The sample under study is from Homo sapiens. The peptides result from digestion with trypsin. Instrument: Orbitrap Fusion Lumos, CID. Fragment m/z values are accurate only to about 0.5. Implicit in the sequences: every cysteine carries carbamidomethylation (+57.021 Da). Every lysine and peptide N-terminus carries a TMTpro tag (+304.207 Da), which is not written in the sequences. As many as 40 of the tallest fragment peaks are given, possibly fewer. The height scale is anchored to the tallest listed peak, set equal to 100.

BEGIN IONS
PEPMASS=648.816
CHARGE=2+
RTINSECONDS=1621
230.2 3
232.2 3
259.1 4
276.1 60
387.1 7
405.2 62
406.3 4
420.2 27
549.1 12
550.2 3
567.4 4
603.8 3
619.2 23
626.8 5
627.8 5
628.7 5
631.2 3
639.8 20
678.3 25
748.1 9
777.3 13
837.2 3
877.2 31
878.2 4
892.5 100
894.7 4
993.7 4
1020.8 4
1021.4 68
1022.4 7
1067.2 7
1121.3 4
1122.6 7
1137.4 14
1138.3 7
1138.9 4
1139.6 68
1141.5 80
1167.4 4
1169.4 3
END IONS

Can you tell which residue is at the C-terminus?
The residue is arginine (R).

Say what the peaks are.
m/z 276.1: y2
m/z 405.2: y3
m/z 619.2: y5
m/z 748.1: y6
m/z 877.2: y7
m/z 420.2: b1
m/z 549.1: b2
m/z 678.3: b3
m/z 777.3: b4
m/z 892.5: b5
m/z 1021.4: b6
m/z 1122.6: b7
m/z 259.1: y2-NH3
m/z 387.1: y3-H2O
m/z 639.8: precursor-H2O++
m/z 406.3: y3 isotope
m/z 550.2: b2 isotope
m/z 878.2: y7 isotope
m/z 1022.4: b6 isotope

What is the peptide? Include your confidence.
DEEVDETR
Confidence in the match: firm, 99%

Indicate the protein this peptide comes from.
Titin (TTN, Q8WZ42), residues 32152 to 32159.

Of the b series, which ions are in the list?
b1, b2, b3, b4, b5, b6 and b7.

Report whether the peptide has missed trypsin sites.
None present.

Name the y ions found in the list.
y2, y3, y5, y6 and y7.